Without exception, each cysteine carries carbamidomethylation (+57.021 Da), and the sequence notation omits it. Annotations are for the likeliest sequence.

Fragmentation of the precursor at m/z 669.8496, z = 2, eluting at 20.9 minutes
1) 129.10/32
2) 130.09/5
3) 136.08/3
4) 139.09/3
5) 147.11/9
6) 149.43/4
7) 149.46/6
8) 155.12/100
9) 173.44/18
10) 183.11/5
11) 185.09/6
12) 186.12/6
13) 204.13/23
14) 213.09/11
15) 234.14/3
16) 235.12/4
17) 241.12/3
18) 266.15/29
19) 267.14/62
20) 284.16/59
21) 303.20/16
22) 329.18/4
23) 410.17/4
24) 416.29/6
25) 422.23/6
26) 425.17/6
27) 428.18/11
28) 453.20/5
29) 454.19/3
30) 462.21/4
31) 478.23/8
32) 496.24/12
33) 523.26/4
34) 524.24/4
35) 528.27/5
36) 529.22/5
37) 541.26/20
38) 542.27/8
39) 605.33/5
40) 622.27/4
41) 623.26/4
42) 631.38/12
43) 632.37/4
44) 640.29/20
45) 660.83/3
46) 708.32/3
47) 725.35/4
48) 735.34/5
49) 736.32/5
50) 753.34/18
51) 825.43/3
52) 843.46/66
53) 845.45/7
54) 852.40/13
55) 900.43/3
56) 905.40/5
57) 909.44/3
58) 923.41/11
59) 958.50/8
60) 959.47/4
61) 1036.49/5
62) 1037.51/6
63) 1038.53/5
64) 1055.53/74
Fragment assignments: 147.11 y1, 204.13 y2, 303.20 y3, 416.29 y4, 631.38 y6, 843.46 y8, 422.23 y8^2, 1055.53 y10, 528.27 y10^2, 284.16 b2, 496.24 b4, 708.32 b6, 923.41 b8, 462.21 b8^2, 1036.49 b9, 129.10 y1-H2O, 130.09 y1-NH3, 186.12 y2-H2O, 266.15 b2-H2O, 267.14 b2-NH3, 478.23 b4-H2O, 905.40 b8-H2O, 453.20 b8-H2O^2, 185.09 internal PD-CO, 213.09 internal PD, 329.18 internal SQI, 425.17 internal PDPD, 428.18 internal PDSQ, 541.26 internal PDSQI
ID: [+26.0157]-EKPDPDSQIVGK - 0.80
Precursor neutral mass: 1337.685 Da

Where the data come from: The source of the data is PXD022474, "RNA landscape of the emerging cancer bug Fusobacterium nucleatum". This one is from Fusobacterium nucleatum subsp. nucleatum ATCC 23726. The study maps the RNA landscape of Fusobacterium nucleatum and tests the regulatory sRNA FoxI by proteomics. Total protein or outer membrane fractions were analysed from bacteria carrying an empty vector, a FoxI overexpression plasmid, or a plasmid expressing the mutant FoxI-3C, with a gel region of interest analysed. The proteins had been digested by trypsin. Instrument: Orbitrap Fusion, HCD.